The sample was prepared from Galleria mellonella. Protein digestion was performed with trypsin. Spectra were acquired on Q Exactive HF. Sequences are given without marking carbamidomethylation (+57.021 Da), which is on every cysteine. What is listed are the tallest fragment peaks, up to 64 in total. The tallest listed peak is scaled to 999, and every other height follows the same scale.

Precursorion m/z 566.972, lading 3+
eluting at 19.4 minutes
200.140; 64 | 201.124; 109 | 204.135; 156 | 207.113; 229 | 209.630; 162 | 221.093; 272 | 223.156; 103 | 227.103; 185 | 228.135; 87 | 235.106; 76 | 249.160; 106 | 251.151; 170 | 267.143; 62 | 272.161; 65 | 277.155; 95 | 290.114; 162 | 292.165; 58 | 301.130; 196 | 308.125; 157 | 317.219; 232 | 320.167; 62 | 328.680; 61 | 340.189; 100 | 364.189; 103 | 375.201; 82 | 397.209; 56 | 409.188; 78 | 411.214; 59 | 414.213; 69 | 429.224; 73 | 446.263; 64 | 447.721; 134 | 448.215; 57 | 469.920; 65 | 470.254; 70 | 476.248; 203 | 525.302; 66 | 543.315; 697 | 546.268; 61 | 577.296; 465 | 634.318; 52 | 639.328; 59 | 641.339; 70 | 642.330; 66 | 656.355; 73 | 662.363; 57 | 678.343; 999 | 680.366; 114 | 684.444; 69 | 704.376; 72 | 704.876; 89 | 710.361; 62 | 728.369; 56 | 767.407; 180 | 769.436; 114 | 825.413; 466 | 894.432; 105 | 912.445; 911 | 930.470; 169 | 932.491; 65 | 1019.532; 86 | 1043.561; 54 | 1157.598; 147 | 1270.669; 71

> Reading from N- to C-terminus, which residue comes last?
K (lysine).

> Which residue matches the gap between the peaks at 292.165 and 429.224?
Gap of 137.059 observed, consistent with residue mass 137.059 for histidine (H).

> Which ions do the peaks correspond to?
y2 204.135, y3 317.219, y4 446.263, y5 543.315, y5^2+ 272.161, y6 680.366, y7 767.407, y8 930.470, y9 1043.561, y10 1157.598, y11 1270.669, y12^2+ 704.376, y12^3+ 469.920, b2 292.165, b3 429.224, b5 656.355, b5^2+ 328.680, b6 769.436, b7 932.491, b8 1019.532, y5-H2O 525.302, y6-H2O 662.363, y7-H2O^2+ 375.201, b3-H2O 411.214, b5-NH3 639.328, b5-NH3^2+ 320.167, LN-CO internal 200.140, HL-CO internal 223.156, PE internal 227.103, LN internal 228.135, IY-CO internal 249.160, HL internal 251.151, IY internal 277.155, YH internal 301.130, PEL internal 340.189, IYS internal 364.189, PELG internal 397.209, YHL internal 414.213, y12^3+ 13C 470.254, y12^2+ 13C 704.876

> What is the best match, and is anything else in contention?
- KYHLNIYSHPELGK - 99%